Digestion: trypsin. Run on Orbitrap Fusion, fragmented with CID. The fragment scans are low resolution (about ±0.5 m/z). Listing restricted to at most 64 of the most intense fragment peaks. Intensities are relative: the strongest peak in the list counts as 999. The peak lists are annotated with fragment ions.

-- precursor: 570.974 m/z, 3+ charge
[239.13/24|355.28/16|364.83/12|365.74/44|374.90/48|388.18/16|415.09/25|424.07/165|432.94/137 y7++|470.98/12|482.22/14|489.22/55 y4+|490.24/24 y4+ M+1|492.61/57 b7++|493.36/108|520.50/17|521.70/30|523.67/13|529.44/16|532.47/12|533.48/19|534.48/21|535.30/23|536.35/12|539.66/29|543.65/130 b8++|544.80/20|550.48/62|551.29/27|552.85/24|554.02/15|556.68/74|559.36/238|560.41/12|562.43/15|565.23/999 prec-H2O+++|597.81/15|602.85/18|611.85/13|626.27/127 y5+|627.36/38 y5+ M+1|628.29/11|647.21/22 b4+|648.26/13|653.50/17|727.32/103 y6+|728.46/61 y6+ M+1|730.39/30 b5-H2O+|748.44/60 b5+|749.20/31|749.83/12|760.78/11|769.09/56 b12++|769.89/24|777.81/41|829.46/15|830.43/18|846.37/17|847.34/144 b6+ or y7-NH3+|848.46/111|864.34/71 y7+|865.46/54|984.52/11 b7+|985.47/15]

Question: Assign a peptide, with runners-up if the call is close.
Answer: (+229.16)-TTTNTVHTHTVNR
Match probability: 0.99

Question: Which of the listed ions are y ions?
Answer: y4, y5, y6 and y7.

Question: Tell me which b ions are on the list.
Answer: b4, b5, b7, b8 and b12.

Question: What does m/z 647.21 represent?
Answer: It is b4+ at m/z 647.21: the first 4 residues (TTTN), charge 1+.

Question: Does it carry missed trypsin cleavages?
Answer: Count: 0.